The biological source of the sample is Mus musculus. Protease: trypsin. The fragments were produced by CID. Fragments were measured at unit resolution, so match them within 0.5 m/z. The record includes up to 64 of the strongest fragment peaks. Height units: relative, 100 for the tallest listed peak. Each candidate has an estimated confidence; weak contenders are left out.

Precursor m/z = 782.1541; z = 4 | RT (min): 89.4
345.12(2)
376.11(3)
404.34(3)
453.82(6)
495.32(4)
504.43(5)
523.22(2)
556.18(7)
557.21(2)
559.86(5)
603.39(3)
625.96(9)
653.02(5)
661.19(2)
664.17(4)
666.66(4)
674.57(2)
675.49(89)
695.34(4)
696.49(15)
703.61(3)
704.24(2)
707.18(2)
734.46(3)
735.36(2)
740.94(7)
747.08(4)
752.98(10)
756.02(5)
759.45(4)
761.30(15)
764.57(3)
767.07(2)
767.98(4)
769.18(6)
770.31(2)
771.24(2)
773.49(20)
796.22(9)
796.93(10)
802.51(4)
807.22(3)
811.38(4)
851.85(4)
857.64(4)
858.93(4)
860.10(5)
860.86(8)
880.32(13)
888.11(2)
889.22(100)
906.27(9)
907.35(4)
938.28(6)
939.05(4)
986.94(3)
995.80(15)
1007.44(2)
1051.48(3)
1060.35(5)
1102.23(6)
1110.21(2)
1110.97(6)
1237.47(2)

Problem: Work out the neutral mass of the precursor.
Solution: Result 3124.587 Da; calc: (m/z − 1.00728) × 4.

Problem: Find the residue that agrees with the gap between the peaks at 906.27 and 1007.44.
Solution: Between the peaks lies a gap of 101.17, matching threonine (T), for which the residue mass is 101.05.

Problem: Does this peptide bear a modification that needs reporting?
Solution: Yes, it carries a TMT 6/10/11-plex tag on the N-terminus and a TMT 6/10/11-plex tag on K25.

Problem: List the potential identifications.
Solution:
* [TMT6plex]-DGPGPPGVTENVGQSLWEISESHFK[TMT6plex] (99%)

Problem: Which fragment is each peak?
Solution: 889.22 (y13++); 675.49 (b12++); 995.80 (y15++); 696.49 (y9++); 880.32 (y13-H2O++ or y13-NH3++); 752.98 (y10++); 625.96 (b11++ or y14+++); 906.27 (b8); 556.18 (b4); 907.35 (b8 isotope); 345.12 (b1); 1007.44 (b9); 557.21 (b4 isotope)